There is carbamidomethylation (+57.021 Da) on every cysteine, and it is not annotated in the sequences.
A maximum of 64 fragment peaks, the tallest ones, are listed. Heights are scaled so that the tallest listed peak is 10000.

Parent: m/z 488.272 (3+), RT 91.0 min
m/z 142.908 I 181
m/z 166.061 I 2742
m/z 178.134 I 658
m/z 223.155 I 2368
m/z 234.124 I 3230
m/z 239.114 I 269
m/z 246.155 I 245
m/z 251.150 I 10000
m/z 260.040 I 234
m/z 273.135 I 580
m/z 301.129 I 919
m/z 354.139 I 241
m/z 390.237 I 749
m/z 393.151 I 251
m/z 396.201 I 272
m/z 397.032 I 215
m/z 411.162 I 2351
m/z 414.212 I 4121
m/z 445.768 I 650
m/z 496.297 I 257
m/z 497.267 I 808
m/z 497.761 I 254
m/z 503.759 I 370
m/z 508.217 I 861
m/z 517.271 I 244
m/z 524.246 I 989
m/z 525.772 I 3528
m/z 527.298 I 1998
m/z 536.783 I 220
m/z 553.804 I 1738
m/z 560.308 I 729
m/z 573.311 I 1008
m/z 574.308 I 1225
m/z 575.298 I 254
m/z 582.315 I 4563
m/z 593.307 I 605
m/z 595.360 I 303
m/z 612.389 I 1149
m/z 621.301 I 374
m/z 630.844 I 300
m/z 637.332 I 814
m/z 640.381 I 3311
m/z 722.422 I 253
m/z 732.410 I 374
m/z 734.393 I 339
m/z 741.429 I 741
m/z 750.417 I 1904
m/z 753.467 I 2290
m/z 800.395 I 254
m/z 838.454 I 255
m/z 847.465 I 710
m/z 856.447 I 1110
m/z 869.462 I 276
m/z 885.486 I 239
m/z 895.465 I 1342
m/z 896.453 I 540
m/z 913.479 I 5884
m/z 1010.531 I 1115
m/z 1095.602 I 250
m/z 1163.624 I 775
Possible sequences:
  LHYLLLHTDGPLA, probability 0.99
PTMs: none
Elemental formula: C69H107N17O18
Theoretical neutral mass: 1461.7980 Da
Share of listed intensity explained: 53%
Cleavages seen: 10 of 12
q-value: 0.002
Peptide ends: one end was not made by the enzyme
Residues the ladder does not order: L1-H2, L12-A13
Assignments: 223.155 a2; 239.114 internal-HT; 251.150 b2; 273.135 internal-HY-28; 301.129 internal-HY; 354.139 internal-HTD; 390.237 internal-YLL; 396.201 b3-18; 411.162 internal-HTDG; 414.212 b3; 445.768 b7^2+; 496.297 b8^2+; 527.298 b4; 553.804 b9^2+; 573.311 b10-18^2+; 582.315 b10^2+; 612.389 a5; 630.844 b11^2+; 640.381 b5; 753.467 b6; 1163.624 b10

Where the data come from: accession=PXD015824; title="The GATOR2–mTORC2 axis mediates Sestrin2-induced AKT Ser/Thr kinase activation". The specimen is from Homo sapiens. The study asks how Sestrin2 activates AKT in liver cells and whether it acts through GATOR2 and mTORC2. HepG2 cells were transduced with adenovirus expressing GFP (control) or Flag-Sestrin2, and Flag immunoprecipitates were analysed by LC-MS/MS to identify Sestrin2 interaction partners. Sample conditions: strain: HepG2; material: cell lysate; extract: anti-Flag pull-down; time: 24 h after adenovirus. The enzyme used for digestion was trypsin. How were the spectra acquired? On Orbitrap Fusion, using HCD.